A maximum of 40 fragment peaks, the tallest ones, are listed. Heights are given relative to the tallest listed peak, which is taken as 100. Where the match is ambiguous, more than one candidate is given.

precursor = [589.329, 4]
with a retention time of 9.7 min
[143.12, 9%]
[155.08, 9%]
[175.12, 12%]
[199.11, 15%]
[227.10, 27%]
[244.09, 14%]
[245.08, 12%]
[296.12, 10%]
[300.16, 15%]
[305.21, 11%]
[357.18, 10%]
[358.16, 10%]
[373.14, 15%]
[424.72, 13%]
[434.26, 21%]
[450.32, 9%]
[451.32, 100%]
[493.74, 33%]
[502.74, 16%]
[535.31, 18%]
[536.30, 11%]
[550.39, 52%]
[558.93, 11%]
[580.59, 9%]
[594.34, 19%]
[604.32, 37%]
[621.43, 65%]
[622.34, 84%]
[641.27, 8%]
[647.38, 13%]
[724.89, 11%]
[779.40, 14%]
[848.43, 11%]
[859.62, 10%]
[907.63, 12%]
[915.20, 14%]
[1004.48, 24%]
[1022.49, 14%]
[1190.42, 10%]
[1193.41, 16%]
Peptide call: [+304.2071]-ETSPESSLIQDEIAVK[+304.2071]
How sure: 99%
PTMs: a TMTpro tag on the N-terminus and a TMTpro tag on K16
Molecular formula: C90[13C]14H174N20[15N]4O36
Calculated monoisotopic mass: 2353.2874 Da
Bond coverage: 8 of 15
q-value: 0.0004
Source protein: Microtubule-associated protein 2 (MAP2, P11137)
Location: 1153-1168
Order taken from the database: P4-E5, L8-I13
Fragment matches: 451.32 y1, 622.34 b3, 621.43 y3, 550.39 y2, 604.32 b3-H2O, 227.10 int(PE), 1004.48 b7-H2O, 434.26 b1, 594.34 a3, 535.31 b2, 373.14 int(QDE), 199.11 int(PE-CO), 1022.49 b7, 244.09 int(QD), 245.08 int(DE), 848.43 b5, 305.21 whole tag, 358.16 int(DEI), 357.18 int(IQD)

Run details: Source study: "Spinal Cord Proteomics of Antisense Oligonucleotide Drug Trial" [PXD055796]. The material is from Homo sapiens. Sample conditions: run type: fraction series; material: spinal cord tissue; extract: high-pH reversed-phase peptide fraction; fraction: 54. The digestion used trypsin. Fragmentation was carried out by HCD, with Orbitrap Astral as the instrument.